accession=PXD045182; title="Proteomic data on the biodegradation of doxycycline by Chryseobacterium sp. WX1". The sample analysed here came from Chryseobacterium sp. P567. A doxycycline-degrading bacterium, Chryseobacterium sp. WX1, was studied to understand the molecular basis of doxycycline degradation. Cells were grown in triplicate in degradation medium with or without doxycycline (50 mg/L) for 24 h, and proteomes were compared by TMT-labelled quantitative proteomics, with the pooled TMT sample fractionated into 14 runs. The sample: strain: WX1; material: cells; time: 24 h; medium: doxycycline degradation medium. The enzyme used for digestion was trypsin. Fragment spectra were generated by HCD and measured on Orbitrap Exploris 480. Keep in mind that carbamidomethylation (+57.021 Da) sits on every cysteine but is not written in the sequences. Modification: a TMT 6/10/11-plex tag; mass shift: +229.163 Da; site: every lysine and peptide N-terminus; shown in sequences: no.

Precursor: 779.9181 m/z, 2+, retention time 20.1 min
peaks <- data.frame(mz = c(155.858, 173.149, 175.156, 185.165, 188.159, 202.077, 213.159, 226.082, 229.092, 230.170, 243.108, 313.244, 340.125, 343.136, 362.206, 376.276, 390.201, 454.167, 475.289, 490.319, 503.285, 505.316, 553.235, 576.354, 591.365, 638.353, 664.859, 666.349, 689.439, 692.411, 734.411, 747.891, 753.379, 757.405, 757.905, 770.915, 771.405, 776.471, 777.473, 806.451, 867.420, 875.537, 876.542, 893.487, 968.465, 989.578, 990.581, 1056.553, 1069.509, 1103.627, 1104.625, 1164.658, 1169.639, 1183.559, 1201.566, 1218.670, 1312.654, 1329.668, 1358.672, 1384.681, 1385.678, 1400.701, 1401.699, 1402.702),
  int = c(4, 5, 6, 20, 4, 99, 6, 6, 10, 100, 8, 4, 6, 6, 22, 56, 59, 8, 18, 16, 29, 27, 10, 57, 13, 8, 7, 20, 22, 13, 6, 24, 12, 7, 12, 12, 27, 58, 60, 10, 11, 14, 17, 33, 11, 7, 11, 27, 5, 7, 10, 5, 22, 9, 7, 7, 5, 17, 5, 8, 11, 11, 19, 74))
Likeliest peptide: CIYSNTTNK
Posterior probability: 99%
Modified residues: only the fixed ones
Calculated monoisotopic mass: 1557.8227 Da
Mass error: -0.7 ppm
Backbone bonds with an ion: 8 of 8
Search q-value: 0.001
Neutral mass: 1557.822 Da
Peaks accounted for: [(376.276, "y(1)"), (490.319, "y(2)"), (591.365, "y(3)"), (692.411, "y(4)"), (806.451, "y(5)"), (893.487, "y(6)"), (1056.553, "y(7)"), (1169.639, "y(8)"), (390.201, "b(1)"), (503.285, "b(2)"), (666.349, "b(3)"), (753.379, "b(4)"), (867.420, "b(5)"), (968.465, "b(6)"), (1069.509, "b(7)"), (1183.559, "b(8)"), (362.206, "a(1)"), (475.289, "a(2)"), (638.353, "a(3)"), (770.915, "p-H2O²⁺"), (771.405, "p-NH3²⁺"), (230.170, "whole tag")]